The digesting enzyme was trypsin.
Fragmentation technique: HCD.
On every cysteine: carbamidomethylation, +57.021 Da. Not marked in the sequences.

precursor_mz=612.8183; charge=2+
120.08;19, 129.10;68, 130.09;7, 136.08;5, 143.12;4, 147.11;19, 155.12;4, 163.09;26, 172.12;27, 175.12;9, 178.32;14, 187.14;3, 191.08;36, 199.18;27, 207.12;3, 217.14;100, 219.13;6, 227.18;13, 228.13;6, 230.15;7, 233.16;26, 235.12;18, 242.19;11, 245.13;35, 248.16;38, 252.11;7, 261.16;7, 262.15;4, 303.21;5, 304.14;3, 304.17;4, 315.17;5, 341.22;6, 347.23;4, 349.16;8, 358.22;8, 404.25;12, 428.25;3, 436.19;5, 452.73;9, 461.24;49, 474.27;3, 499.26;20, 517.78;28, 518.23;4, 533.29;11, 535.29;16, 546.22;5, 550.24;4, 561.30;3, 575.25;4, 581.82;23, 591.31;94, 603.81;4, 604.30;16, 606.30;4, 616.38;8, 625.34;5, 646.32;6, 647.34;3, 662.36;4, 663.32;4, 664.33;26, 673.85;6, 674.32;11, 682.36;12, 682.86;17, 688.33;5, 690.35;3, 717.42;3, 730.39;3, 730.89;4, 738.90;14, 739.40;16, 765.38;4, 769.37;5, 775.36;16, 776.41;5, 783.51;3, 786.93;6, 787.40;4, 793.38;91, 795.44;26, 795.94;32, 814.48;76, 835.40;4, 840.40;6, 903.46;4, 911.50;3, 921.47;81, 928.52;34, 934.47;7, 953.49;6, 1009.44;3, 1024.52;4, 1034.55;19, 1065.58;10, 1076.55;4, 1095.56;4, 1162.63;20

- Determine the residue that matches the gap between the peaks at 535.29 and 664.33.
  The gap amounts to 129.04; the matching residue is glutamate (E) at residue mass 129.04.

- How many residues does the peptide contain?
  A total of 10 residues.

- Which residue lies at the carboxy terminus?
  Residue: lysine (K).

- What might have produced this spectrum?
  * [Carbamyl]-FLKEEMGVTK (90%)

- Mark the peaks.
  y1 147.11
y2 248.16
y3 347.23
y4 404.25
y5 535.29
y6 664.33
y7 793.38
y8 921.47
y8++ 461.24
y9 1034.55
y9++ 517.78
b1 191.08
b2 304.17
b4 561.30
b5 690.35
y1-H2O 129.10
y1-NH3 130.09
y2-H2O 230.15
y6-H2O 646.32
y7-H2O 775.36
y8-H2O 903.46
y8-NH3++ 452.73
a1 163.09
prec-H2O++ 603.81
prec-NH3++ 604.30
int(KEEM) 518.23
immonium F 120.08

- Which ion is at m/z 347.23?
  m/z 347.23: y3, the last 3 residues (VTK), charge 1+.